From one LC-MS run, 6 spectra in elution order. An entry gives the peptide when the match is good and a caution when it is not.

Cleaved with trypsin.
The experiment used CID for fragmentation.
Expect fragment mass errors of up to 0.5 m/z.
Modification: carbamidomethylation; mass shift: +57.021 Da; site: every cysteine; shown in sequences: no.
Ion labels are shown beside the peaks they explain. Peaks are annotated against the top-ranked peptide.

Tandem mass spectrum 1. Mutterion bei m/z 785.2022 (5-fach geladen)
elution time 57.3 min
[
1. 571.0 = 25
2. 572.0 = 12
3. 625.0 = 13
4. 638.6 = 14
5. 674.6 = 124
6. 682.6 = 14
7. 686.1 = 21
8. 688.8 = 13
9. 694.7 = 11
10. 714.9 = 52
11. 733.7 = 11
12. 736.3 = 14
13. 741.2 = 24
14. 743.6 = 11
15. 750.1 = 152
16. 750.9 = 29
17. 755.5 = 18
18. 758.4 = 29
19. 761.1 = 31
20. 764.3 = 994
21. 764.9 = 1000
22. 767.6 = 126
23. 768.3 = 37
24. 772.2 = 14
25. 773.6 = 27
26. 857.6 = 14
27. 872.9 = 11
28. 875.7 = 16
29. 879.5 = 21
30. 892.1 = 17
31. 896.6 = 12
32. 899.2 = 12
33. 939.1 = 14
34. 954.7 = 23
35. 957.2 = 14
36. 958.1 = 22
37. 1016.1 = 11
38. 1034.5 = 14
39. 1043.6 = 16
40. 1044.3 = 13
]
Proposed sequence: no peptide assigned
Observed mass: 3920.975 Da

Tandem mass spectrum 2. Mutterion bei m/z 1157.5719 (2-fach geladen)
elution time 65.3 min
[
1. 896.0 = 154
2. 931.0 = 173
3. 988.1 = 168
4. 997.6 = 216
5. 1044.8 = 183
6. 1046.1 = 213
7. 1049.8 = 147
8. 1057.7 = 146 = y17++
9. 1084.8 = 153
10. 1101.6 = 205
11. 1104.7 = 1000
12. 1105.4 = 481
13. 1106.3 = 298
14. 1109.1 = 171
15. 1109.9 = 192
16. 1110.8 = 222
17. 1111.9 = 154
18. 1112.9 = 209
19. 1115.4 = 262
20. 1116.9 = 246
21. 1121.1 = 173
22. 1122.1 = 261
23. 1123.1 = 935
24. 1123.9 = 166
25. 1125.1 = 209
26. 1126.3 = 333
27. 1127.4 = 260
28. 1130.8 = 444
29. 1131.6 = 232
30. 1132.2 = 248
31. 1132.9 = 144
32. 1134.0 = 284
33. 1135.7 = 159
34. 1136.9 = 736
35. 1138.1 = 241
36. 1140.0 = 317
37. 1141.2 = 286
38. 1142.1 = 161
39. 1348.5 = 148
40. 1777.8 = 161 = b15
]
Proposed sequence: SITLFVQEDRAQLYIDCDK 0.60; something else 0.40
Observed mass: 2313.129 Da

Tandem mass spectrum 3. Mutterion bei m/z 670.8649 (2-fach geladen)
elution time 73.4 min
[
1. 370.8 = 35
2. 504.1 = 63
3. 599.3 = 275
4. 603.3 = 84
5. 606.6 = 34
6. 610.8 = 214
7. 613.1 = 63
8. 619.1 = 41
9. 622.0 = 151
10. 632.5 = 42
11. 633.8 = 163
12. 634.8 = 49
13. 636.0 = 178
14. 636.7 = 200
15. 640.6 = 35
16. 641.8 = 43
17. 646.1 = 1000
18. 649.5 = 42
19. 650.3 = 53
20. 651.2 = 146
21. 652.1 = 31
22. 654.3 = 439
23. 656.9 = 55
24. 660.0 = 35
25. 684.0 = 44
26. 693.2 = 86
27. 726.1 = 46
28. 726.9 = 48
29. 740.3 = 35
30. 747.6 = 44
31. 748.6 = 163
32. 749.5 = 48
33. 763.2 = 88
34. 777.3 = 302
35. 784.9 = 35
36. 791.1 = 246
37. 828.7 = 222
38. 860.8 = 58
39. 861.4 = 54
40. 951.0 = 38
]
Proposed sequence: unidentified
Observed mass: 1339.715 Da

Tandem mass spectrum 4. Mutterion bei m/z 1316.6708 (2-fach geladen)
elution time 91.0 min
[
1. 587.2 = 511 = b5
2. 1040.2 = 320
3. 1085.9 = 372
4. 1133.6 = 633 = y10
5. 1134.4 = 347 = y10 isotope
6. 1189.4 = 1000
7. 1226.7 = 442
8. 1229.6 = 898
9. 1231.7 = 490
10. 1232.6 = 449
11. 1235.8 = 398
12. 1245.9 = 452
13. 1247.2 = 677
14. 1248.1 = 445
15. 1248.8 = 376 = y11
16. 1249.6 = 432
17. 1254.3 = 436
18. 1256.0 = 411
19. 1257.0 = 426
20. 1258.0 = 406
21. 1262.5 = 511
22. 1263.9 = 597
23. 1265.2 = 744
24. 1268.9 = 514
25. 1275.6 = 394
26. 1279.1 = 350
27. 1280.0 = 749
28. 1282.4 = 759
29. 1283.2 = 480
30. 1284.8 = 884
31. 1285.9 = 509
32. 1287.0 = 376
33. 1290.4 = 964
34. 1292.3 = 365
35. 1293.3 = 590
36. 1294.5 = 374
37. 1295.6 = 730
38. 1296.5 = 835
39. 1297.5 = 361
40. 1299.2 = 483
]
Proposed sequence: [Gln->pyro-Glu]-QITNFQLSIENLDQSLANYGRPK 0.60; something else 0.40
Observed mass: 2631.327 Da

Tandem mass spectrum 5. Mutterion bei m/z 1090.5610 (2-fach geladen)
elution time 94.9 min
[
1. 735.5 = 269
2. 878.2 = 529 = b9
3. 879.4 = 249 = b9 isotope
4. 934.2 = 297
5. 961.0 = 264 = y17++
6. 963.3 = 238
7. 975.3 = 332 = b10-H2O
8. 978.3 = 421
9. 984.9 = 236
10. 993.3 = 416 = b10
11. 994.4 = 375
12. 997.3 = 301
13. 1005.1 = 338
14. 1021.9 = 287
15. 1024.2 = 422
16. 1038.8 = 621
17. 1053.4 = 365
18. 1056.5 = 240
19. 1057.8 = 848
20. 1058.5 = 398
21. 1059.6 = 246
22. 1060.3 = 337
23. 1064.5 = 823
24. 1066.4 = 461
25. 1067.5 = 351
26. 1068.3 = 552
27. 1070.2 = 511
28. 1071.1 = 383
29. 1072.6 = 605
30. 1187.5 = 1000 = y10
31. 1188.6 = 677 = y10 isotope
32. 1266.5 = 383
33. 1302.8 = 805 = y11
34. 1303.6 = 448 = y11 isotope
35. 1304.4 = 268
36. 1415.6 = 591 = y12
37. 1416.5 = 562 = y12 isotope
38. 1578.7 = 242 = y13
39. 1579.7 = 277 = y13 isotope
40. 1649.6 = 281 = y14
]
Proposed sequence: DSGGTLAYLDPELLFDVNLK 0.90
Chemical formula: C99H154N22O33
Theoretical neutral mass: 2179.1049 Da
Precursor mass error: +1.2 ppm
Intensity explained: 39%
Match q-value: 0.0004
Observed mass: 2179.107 Da

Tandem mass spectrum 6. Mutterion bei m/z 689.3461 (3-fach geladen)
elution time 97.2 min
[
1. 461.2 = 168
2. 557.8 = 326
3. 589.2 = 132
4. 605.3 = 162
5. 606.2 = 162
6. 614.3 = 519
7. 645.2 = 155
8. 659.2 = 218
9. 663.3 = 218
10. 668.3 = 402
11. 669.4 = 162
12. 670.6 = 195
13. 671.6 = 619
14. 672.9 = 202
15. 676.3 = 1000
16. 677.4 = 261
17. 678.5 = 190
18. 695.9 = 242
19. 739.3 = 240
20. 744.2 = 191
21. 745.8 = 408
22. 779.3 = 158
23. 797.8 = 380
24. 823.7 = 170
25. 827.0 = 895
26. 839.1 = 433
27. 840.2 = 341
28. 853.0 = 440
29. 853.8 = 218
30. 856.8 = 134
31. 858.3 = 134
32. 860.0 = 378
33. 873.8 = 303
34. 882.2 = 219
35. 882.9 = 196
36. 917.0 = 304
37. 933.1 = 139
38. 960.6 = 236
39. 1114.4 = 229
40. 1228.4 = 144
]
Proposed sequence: no reliable match
Observed mass: 2065.016 Da